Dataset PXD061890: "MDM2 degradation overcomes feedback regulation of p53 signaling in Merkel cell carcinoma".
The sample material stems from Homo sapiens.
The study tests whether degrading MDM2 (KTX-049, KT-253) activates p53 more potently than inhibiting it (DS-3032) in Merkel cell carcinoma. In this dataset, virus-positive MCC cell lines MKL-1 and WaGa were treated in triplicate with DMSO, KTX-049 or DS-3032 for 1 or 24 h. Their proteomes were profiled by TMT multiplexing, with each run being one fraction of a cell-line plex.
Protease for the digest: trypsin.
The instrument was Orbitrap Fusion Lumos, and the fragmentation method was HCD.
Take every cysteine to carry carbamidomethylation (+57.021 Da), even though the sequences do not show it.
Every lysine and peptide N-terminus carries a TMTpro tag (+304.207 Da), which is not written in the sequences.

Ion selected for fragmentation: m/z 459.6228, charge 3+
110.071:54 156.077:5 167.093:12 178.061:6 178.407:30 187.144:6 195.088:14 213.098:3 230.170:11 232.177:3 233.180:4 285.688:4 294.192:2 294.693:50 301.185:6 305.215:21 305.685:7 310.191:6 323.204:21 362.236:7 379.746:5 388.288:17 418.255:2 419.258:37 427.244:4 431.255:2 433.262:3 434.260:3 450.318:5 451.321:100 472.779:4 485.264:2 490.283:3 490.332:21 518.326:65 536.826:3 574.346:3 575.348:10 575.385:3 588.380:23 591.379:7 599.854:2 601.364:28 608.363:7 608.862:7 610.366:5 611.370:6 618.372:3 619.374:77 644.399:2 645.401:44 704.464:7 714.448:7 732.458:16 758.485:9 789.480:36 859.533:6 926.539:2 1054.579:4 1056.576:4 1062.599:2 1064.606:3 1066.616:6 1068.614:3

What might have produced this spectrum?
GGVTLGHK
Match probability: 99%

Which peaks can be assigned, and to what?
- 110.071: H immonium
- 167.093: internal GH-CO
- 195.088: internal GH
- 294.693: y2 2+
- 305.215: cleaved tag
- 323.204: y3 2+
- 362.236: b1
- 379.746: y4 2+
- 419.258: b2
- 451.321: y1
- 490.332: a3
- 518.326: b3
- 588.380: y2
- 591.379: a4
- 601.364: b4-H2O
- 619.374: b4
- 645.401: y3
- 704.464: a5
- 714.448: b5-H2O
- 732.458: b5
- 758.485: y4
- 789.480: b6
- 859.533: y5
- 926.539: b7

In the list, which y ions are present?
y1, y2, y3, y4 and y5.

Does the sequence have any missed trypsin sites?
Zero missed sites.

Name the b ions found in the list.
b1, b2, b3, b4, b5, b6 and b7.

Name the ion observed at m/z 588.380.
The signal at m/z 588.380 corresponds to y2, namely the last 2 residues (HK), charge 1+.